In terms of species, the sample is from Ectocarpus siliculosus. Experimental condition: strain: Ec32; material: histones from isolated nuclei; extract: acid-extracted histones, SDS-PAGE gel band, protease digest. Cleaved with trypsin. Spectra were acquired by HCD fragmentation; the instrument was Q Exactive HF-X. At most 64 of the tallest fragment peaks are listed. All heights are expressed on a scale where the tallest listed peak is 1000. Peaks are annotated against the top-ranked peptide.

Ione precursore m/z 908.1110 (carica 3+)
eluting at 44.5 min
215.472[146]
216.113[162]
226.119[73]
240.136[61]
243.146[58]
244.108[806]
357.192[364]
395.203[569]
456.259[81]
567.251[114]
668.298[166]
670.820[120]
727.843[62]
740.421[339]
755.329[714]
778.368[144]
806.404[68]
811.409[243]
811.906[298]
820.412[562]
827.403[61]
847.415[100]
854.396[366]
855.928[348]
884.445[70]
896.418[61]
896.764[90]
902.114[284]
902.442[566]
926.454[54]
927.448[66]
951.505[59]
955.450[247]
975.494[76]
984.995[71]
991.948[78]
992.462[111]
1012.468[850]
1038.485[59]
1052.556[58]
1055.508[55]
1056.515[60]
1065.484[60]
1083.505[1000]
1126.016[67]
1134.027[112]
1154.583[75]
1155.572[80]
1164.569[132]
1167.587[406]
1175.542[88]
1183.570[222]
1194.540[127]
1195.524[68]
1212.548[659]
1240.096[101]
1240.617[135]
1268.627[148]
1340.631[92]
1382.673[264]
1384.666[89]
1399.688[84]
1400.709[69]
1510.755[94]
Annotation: a2 = 216.11 | internal NK = 243.15 | b2 = 244.11 | b3 = 357.19 | y3 = 395.20 | b4 = 456.26 | y5 = 567.25 | y6 = 668.30 | y13^2 = 670.82 | y14^2 = 727.84 | b6 = 740.42 | y7 = 755.33 | y15^2 = 778.37 | b14-18^2 = 811.41 | b14-17^2 = 811.91 | b14^2 = 820.41 | b15-17^2 = 847.42 | y8 = 854.40 | b15^2 = 855.93 | b16^2 = 884.45 | prec-18^3 = 902.11 | prec-17^3 = 902.44 | b17-17^2 = 926.45 | b8 = 951.51 | y9 = 955.45 | b18-18^2 = 975.49 | y19^2 = 991.95 | y10 = 1012.47 | b9 = 1052.56 | y11-18 = 1065.48 | y11 = 1083.51 | y21^2 = 1134.03 | b22-18^2 = 1155.57 | b22^2 = 1164.57 | b10 = 1167.59 | y22^2 = 1183.57 | y12-18 = 1194.54 | y12-17 = 1195.52 | y12 = 1212.55 | y23^2 = 1240.10 | b11 = 1268.63 | y13 = 1340.63 | b12 = 1382.67 | b13 = 1510.76
Match: GWIVQRPNTDTNKEAGTVSTGDYGR
Probability: 0.99
Competing matches: none
Modifications: none
Formula: C115H180N36O41
Monoisotopic mass: 2721.3107 Da
Precursor error: +0.2 ppm
Share of listed intensity explained: 88%
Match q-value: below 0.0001
From protein: PsbP C-terminal domain-containing protein (Esi_0368_0002, D8LLI1)
Position in protein: 147-171
Taxon: Ectocarpus siliculosus
Measured neutral mass: 2721.311 Da
Order not fixed by the main ion series: G1-W2, Q5-R6, P7-N8, G21-D22, Y23-R25